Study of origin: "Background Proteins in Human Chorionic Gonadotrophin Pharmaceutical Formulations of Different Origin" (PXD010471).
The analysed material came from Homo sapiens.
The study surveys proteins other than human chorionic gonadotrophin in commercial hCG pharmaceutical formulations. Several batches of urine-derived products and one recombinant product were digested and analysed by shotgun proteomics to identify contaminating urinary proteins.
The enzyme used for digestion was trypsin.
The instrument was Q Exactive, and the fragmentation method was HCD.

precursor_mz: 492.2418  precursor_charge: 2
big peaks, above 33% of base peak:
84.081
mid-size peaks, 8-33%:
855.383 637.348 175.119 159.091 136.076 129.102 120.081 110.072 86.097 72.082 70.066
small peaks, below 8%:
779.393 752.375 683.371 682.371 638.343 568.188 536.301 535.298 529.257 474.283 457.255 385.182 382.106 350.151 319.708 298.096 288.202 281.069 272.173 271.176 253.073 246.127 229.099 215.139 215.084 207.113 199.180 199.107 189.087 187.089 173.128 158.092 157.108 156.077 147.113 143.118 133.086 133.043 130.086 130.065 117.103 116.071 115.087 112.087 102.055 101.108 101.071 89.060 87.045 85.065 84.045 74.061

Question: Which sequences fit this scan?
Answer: KCDYWIR
Posterior probability: 0.99

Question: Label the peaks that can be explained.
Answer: 175.119 = y1+ +R; 288.202 = y2+ +I; 474.283 = y3+ +W; 637.348 = y4+ +Y; 752.375 = y5+ +D; 855.383 = y6+ +C; 157.108 = y1-H2O+; 158.092 = y1-NH3+; 271.176 = y2-NH3+; 457.255 = y3-NH3+; 215.084 = b2-NH3+; 101.108 = a1+; 382.106 = internal-CDY; 568.188 = internal-CDYW; 84.081 = imm(K-NH3); 86.097 = imm(L/I); 112.087 = imm(R-NH3); 136.076 = imm(Y); 159.091 = imm(W)

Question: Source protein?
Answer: Neutrophil gelatinase-associated lipocalin (LCN2, P80188), residues 95 to 101.

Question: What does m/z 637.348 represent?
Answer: m/z 637.348: y4+, the last 4 residues (YWIR), charge 1+.

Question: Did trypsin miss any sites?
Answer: Count: 1. Location: after K1.

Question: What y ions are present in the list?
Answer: y1, y2, y3, y4, y5 and y6.